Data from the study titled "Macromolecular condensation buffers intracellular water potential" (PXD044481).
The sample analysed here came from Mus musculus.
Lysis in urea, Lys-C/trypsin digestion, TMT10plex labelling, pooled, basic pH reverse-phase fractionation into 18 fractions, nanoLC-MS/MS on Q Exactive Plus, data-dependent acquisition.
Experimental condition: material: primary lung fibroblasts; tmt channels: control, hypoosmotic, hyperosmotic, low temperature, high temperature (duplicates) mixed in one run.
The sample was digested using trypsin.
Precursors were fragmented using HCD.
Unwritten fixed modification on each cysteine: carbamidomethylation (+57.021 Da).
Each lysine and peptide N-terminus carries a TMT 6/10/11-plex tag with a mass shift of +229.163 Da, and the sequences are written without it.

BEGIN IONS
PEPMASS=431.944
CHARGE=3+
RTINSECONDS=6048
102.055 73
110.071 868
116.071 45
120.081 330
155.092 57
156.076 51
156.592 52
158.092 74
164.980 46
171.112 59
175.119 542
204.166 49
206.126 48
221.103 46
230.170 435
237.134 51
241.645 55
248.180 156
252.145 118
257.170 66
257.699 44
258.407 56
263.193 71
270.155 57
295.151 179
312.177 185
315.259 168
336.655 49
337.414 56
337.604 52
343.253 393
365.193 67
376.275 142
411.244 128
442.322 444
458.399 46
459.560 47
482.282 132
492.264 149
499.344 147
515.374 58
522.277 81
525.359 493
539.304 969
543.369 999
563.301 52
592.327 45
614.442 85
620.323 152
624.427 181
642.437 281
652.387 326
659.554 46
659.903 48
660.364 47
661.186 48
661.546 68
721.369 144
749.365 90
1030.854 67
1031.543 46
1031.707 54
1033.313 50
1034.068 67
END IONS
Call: IVTVLGAVHR
Posterior probability: 0.99
Alternative assignments: -
Modifications: only the fixed ones
Elemental formula: C56[13C]4H105N16[15N]O14
Explained intensity: 72%
Bond coverage: 9 of 9
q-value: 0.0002
Protein match: Platelet-activating factor acetylhydrolase 2, cytoplasmic (Pafah2, Q8VDG7)
Location: 304-313
Species: Mus musculus
Labelled peaks: 110.071 (imm H), 156.592 (y2++), 158.092 (y1-NH3+), 171.112 (internal-LG), 175.119 (y1+), 206.126 (y3++), 230.170 (whole tag), 237.134 (internal-VH), 241.645 (y4++), 270.155 (y5++), 295.151 (y2-NH3+), 312.177 (y2+), 315.259 (a1+), 343.253 (b1+), 365.193 (internal-GAVH), 411.244 (y3+), 442.322 (b2+), 482.282 (y4+), 515.374 (a3+), 522.277 (y5-NH3+), 525.359 (b3-H2O+), 539.304 (y5+), 543.369 (b3+), 614.442 (a4+), 624.427 (b4-H2O+), 642.437 (b4+), 652.387 (y6+)